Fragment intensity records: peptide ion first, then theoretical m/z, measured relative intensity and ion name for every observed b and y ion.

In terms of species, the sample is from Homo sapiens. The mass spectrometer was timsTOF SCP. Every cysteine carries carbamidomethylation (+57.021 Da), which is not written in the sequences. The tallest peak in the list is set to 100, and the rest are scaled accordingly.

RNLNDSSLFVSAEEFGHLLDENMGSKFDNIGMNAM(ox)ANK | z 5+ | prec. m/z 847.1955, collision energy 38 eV
307.1562 66 b5++
332.1928 28 y3+
524.2645 91 b9++
540.2523 72 y10++
573.7987 55 b10++
613.3052 50 b5+
617.3148 100 b11++
700.3373 36 b6+
778.8634 28 y14++
787.3693 36 b7+
795.3488 46 y7+
807.3741 34 y15++
852.3702 25 y8+
900.4534 58 b8+
929.9159 56 y17++
952.4503 86 b17++
965.4543 18 y9+
1047.5217 46 b9+
1051.9507 54 y19++
1338.6216 5 b24++

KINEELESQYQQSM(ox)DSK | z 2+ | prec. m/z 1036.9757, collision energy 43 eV
349.1718 53 y3+
485.2718 94 b4+
496.2072 45 y4+
583.2392 100 y5+
614.3144 72 b5+
711.2978 57 y6+
1002.4197 66 y8+
1071.5317 90 b9+
1217.5103 79 y10+

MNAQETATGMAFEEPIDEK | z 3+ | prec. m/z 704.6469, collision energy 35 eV
246.0907 85 b2+
276.1554 41 y2+
301.1632 40 y5++
391.1823 31 y3+
430.2058 55 y7++
445.1864 63 b4+
503.7400 77 y8++
539.2586 54 y9++
574.2290 17 b5+
601.3192 49 y5+
675.2767 53 b6+
730.3618 54 y6+
746.3138 14 b7+
847.3615 47 b8+
859.4044 47 y7+
904.3829 100 b9+
1006.4728 38 y8+
1035.4233 50 b10+
1077.5099 51 y9+

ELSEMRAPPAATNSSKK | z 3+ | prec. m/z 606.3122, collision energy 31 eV
368.2034 67 y7++
449.2718 54 y4+
452.2484 67 y9++
500.7747 100 y10++
536.2933 86 y11++
563.3148 40 y5+
664.3624 36 y6+
679.8641 68 y13++
735.3995 76 y7+
744.3854 67 y14++
787.9014 81 y15++
806.4366 37 y8+
817.3873 46 b7+
903.4894 66 y9+
1687.8796 7 y16+

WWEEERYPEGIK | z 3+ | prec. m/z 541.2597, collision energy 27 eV
317.2183 24 y3+
373.1659 20 b2+
431.7427 78 y7++
446.2609 37 y4+
496.2640 39 y8++
543.3137 39 y5+
560.7853 45 y9++
625.3066 100 y10++
706.3770 33 y6+
718.3463 59 y11++
738.3331 74 b11++
862.4781 45 y7+

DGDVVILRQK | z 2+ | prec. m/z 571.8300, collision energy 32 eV
288.0826 99 b3+
387.1510 95 b4+
431.2725 53 y3+
486.2195 47 b5+
544.3566 15 y4+
657.4406 100 y5+
756.5090 56 y6+
855.5775 38 y7+
868.4887 36 b8+

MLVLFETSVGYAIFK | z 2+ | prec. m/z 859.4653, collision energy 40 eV
245.1318 100 b2+
344.2002 53 b3+
457.2843 76 b4+
478.3024 75 y4+
641.3657 80 y5+
733.3953 33 b6+
797.4556 46 y7+
884.4876 46 y8+
985.5353 24 y9+
1114.5779 52 y10+